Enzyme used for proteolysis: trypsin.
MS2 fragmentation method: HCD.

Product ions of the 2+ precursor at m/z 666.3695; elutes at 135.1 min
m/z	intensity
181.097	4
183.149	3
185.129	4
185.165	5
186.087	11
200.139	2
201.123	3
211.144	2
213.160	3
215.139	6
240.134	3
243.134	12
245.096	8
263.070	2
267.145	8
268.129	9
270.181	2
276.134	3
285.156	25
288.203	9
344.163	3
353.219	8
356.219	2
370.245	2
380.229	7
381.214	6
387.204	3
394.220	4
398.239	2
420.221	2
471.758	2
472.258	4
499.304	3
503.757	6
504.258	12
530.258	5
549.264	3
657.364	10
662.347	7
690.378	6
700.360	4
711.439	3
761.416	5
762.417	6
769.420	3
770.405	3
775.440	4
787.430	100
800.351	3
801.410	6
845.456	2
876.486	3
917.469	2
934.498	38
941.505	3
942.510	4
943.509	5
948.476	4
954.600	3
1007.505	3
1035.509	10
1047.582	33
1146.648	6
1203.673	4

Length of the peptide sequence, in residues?
It contains 12 residues.

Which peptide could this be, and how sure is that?
QGVLFPSVSELR (secure)

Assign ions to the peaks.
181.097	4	?
183.149	3	?
185.129	4	?
185.165	5	VL-CO internal
186.087	11	b2
200.139	2	?
201.123	3	?
211.144	2	?
213.160	3	VL internal
215.139	6	EL-CO internal
240.134	3	?
243.134	12	EL internal
245.096	8	?
263.070	2	?
267.145	8	b3-H2O
268.129	9	b3-NH3
270.181	2	GVL internal
276.134	3	?
285.156	25	b3
288.203	9	y2
344.163	3	?
353.219	8	?
356.219	2	?
370.245	2	a4
380.229	7	b4-H2O
381.214	6	b4-NH3
387.204	3	?
394.220	4	y7++
398.239	2	b4
420.221	2	?
471.758	2	?
472.258	4	?
499.304	3	?
503.757	6	?
504.258	12	?
530.258	5	?
549.264	3	?
657.364	10	prec-H2O++
662.347	7	?
690.378	6	y6
700.360	4	?
711.439	3	?
761.416	5	?
762.417	6	?
769.420	3	y7-H2O
770.405	3	y7-NH3
775.440	4	?
787.430	100	y7
800.351	3	?
801.410	6	?
845.456	2	?
876.486	3	?
917.469	2	y8-NH3
934.498	38	y8
941.505	3	?
942.510	4	?
943.509	5	?
948.476	4	?
954.600	3	?
1007.505	3	?
1035.509	10	?
1047.582	33	y9
1146.648	6	y10
1203.673	4	y11
Further peaks fit a co-eluting peptide: ALLSFTGIPEER [z=2] - b2 185.129, y4 530.258, y6 700.360, y7 801.410, y8 948.476, y9 1035.509